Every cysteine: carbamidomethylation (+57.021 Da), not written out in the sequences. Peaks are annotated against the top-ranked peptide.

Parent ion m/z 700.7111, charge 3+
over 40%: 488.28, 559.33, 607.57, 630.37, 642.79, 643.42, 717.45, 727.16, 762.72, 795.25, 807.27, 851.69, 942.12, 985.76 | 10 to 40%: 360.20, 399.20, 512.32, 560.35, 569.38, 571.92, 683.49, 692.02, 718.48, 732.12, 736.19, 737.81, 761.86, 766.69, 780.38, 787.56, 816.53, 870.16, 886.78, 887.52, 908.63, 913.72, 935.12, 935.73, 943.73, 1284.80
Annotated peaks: b15²⁺ at 642.79; y18²⁺ at 795.25; y7 at 717.45; y5 at 559.33; y19²⁺ at 851.69; b18-H2O²⁺ at 762.72; b14²⁺ at 607.57; b17-H2O²⁺ at 727.16; y6 at 630.37; y4 at 488.28; b19²⁺ at 807.27; b8 at 683.49; b4 at 399.20; y8 at 816.53; y17²⁺ at 766.69; b5 at 512.32; y21²⁺ at 943.73; b15 at 1284.80; b17²⁺ at 736.19; b13²⁺ at 571.92; y9 at 887.52; y7 iso1 at 718.48; y3 at 360.20; y16²⁺ at 737.81; y5 iso1 at 560.35; b6 at 569.38; b9 at 780.38
Sequence: TLAIIGGGPAGYAAAVSAAQQGR
P(correct): 0.99
Runners-up: none in contention
Mods: none
Formula: C91H150N28O29
Error: -0.4 ppm
Share of listed intensity explained: 75%
Bonds covered: 15 of 22
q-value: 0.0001
From protein: Dihydrolipoyl dehydrogenase (acoL, O34324)
Taxon: Bacillus subtilis
Residues whose order the peaks leave open: T1-L2, A3-I4, A10-A13, Q21-R23

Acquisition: Sample: Bacillus subtilis subsp. subtilis str. 168. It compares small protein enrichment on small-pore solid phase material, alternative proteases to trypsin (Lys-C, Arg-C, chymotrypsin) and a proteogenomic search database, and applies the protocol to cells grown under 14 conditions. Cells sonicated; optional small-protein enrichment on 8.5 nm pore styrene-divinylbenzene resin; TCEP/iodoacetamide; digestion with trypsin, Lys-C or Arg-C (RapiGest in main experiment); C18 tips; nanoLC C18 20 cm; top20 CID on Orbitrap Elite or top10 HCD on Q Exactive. Digest: trypsin. Fragmentation: CID. The fragment scans are low resolution (about ±0.5 m/z).